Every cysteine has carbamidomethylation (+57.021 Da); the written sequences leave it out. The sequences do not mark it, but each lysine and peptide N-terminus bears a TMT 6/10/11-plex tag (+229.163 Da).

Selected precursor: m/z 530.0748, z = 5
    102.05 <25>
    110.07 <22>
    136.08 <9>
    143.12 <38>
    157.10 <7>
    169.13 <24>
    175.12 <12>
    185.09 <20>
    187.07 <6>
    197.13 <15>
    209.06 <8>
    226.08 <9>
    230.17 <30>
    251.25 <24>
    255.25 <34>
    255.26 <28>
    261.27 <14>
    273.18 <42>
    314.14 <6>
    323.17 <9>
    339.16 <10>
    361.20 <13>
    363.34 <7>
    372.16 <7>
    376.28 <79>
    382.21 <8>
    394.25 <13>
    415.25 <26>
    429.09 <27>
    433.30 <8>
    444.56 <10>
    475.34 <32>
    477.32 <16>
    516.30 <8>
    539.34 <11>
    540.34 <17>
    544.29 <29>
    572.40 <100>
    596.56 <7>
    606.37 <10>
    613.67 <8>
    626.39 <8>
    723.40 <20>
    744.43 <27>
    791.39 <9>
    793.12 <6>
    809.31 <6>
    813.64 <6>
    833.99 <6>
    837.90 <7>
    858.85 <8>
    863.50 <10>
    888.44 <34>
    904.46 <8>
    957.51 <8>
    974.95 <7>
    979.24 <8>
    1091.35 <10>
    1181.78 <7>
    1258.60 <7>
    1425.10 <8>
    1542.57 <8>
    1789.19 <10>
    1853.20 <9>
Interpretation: GAGETTGTVHFEQENESAPVK 90%
PTMs: only the fixed ones; Chemical formula: C108[13C]8H182N28[15N]2O40; Theoretical neutral mass: 2645.3339 Da; Mass error: +1.4 ppm; Share of listed intensity explained: 34%; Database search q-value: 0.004; From protein: Superoxide dismutase [Cu-Zn] (A0A3Q2EED7)
Assigned peaks: 376.28 [y1 +K], 475.34 [y2 +V], 572.40 [y3 +P], 415.25 [b3 +GAG], 544.29 [b4 +E], 904.46 [b8], 516.30 [a4], 102.05 [E immonium], 110.07 [H immonium], 230.17 [cleaved tag]

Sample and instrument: Organism(s): Cyprinodon variegatus. Sample conditions: run type: fraction series; material: liver; sex: male; TMT mix: 5 ethinyl estradiol 100 ng/L pools and 5 solvent control (DMSO) pools; time: 7 days exposure. The digestion used trypsin. The spectra were recorded on LTQ Orbitrap Elite.